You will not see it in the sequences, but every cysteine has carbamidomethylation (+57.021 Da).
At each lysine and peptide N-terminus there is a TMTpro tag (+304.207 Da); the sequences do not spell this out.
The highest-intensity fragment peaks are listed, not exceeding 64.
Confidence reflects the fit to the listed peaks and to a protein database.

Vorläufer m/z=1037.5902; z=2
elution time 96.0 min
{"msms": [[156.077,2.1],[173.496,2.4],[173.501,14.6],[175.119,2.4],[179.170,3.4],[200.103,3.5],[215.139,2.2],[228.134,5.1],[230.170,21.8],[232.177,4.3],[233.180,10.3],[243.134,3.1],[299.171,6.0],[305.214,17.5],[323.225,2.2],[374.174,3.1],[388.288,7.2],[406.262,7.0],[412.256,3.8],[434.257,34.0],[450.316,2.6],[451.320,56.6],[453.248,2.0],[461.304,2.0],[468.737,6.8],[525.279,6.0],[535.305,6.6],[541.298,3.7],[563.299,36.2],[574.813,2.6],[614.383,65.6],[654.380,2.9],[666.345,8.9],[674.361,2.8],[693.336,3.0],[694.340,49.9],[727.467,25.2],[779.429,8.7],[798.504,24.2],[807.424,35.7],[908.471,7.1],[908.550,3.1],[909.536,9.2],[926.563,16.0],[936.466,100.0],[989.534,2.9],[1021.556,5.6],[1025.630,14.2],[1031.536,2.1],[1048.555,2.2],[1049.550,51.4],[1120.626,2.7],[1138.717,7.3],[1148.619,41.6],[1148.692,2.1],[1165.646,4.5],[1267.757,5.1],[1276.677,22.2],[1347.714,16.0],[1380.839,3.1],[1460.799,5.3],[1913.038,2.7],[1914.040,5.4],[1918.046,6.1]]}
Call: EEMLEIVQAIYK
Est. probability: 0.99
Other contenders: -
Molecular formula: C82[13C]14H158N16[15N]4O27S
Theoretical neutral mass: 2073.1677 Da
Backbone bonds with an ion: 11 of 11
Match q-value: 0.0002
From protein: Neuron-specific calcium-binding protein hippocalcin (Hpca, P84076)
Protein positions: 119-130
Organism: Rattus norvegicus
Neutral mass: 2073.166 Da
Ions assigned: y1 = 451.320, y2 = 614.383, y3 = 727.467, y4 = 798.504, y5 = 926.563, y6 = 1025.630, y7 = 1138.717, y8 = 1267.757, y9 = 1380.839, b1 = 434.257, b2 = 563.299, b3 = 694.340, b4 = 807.424, b5 = 936.466, b6 = 1049.550, b7 = 1148.619, b8 = 1276.677, b9 = 1347.714, b10 = 1460.799, y5-NH3 = 909.536, b6-H2O = 1031.536, a1 = 406.262, a2 = 535.305, a3 = 666.345, a4 = 779.429, a5 = 908.471, a6 = 1021.556, a7 = 1120.626, QA internal = 200.103, LE-CO internal = 215.139, VQ internal = 228.134, LE internal = 243.134, VQA internal = 299.171, EML internal = 374.174, IVQA internal = 412.256, tag ion = 305.214

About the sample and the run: Biological source: Rattus norvegicus. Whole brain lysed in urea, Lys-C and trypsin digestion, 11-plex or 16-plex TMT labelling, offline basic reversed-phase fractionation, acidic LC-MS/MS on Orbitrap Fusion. The sample: material: whole brain. Digested with trypsin. Acquisition: HCD on Orbitrap Fusion.